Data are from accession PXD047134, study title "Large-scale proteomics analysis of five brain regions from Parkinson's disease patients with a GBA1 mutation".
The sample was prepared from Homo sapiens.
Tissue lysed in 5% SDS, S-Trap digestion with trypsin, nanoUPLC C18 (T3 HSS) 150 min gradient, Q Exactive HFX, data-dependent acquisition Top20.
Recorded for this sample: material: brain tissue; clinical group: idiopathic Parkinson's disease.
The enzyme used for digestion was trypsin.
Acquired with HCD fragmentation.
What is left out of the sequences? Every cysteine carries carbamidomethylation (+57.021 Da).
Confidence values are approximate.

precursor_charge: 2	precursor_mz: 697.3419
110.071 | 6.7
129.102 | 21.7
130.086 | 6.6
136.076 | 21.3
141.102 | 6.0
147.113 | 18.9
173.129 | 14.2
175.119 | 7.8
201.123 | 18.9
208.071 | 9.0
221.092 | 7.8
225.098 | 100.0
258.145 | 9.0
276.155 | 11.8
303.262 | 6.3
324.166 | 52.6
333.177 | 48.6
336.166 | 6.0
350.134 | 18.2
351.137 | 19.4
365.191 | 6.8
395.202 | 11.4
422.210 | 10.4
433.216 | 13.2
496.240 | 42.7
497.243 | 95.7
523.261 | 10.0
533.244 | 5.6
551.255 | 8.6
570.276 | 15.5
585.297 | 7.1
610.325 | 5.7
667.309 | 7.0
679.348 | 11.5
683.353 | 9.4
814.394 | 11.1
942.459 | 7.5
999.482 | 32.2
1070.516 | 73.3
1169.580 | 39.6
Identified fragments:
mz,ion
175.119,y1
433.216,y5
570.276,y6
683.353,y7
814.394,y8
942.459,y9
999.482,y10
1070.516,y11
1169.580,y12
585.297,y12²⁺
225.098,b2
324.166,b3
395.202,b4
333.177,y7-H2O²⁺
365.191,int(HVAG)
110.071,immonium H
Peptide: SHVAGQMLHGGGSR
Conf.: almost certain, 99%
Mods: none | Chemical formula: C56H92N22O18S | Monoisotopic mass: 1392.6681 Da | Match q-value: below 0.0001 | Species: Homo sapiens | Neutral mass: 1392.669 Da | Residues whose order the peaks leave open: S1-H2, G10-S13